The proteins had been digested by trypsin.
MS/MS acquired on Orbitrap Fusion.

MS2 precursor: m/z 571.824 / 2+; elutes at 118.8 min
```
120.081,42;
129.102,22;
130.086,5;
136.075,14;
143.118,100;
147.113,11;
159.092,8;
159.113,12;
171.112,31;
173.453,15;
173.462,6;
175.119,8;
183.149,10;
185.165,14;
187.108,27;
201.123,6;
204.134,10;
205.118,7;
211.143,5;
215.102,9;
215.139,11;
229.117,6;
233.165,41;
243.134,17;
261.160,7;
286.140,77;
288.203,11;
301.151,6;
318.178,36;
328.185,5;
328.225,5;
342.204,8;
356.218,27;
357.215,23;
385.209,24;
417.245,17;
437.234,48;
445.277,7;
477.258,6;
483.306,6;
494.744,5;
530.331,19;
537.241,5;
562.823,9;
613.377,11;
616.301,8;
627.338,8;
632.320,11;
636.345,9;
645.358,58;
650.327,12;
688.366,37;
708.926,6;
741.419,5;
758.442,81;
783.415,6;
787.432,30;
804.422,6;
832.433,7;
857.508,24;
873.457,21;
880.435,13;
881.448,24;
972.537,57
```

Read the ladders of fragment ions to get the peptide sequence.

The 2+ precursor ion, m/z 571.824, has neutral mass 1141.633 Da.

y ions, from the C-terminus, starting at water plus a proton (19.018):
y1 147.113: +128.095 = K
y2 204.134: +57.021 = G
y3 318.178: +114.044 = N
y4 417.245: +99.067 = V
y5 530.331: +113.086 = L/I
y6 645.358: +115.027 = D
y7 758.442: +113.084 = L/I
y8 857.508: +99.066 = V
y9 972.537: +115.029 = D
What remains between the final y ion and the whole peptide (MH+)? 170.10 = a gap that may be A + V, or G + L/I (this step gives no order)

Here is the b series, read from the N-terminus and starting from a proton (1.007):
b2 171.112: +170.105 = a gap that may be A + V, or G + L/I (this step gives no order)
b3 286.140: +115.028 = D
b4 385.209: +99.069 = V

The steps fix [gap 170.105]DVLDLVNGK, where a mass stands for residues that they leave open. Mass does not tell L from I, so L stands for either.

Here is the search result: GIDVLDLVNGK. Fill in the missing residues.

170.105 Da is GI, whose residues add up to 170.106.
Total: 1141.634 Da calculated, 1141.633 Da from the precursor.

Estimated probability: 99%
Peak labels: 143.12 (a2); 758.44 (y7); 286.14 (b3); 645.36 (y6); 972.54 (y9); 318.18 (y3); 171.11 (b2); 187.11 (y2-NH3); 385.21 (b4); 857.51 (y8); 357.22 (a4); 129.10 (y1-H2O); 530.33 (y5); 417.25 (y4); 147.11 (y1); 204.13 (y2); 562.82 (precursor-H2O 2+); 215.10 (internal DV); 342.20 (internal LDL); 229.12 (internal ID); 301.15 (y3-NH3); 201.12 (internal ID-CO); 328.19 (internal IDV); 130.09 (y1-NH3); 741.42 (y7-NH3)